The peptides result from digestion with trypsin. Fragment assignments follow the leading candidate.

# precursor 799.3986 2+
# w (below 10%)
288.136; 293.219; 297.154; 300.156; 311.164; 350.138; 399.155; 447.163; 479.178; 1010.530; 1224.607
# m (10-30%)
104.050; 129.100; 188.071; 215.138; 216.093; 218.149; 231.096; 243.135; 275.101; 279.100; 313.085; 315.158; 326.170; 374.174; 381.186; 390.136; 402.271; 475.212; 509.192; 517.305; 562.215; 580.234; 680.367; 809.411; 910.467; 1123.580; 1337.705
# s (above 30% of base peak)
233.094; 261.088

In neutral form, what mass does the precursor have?
It comes to 1596.783 Da, via (m/z − 1.00728) × 2.

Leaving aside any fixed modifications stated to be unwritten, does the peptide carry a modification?
Negative.

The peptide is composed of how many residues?
14 residues long.

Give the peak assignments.
y2 218.149, y4 402.271, y5 517.305, y6 680.367, y7 809.411, y8 910.467, y10 1123.580, y11 1224.607, y12 1337.705, b2 261.088, b3 374.174, a2 233.094, int. EI 243.135, int. YD 279.100, int. DAI 300.156, int. YDA 350.138, int. EYDA 479.178, int. TEYD 509.192, imm M 104.050

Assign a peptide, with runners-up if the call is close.
MEITNVTEYDAIAK
Confidence: 99%

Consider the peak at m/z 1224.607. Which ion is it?
Peak m/z 1224.607 -> y11: the last 11 residues (TNVTEYDAIAK), charge 1+.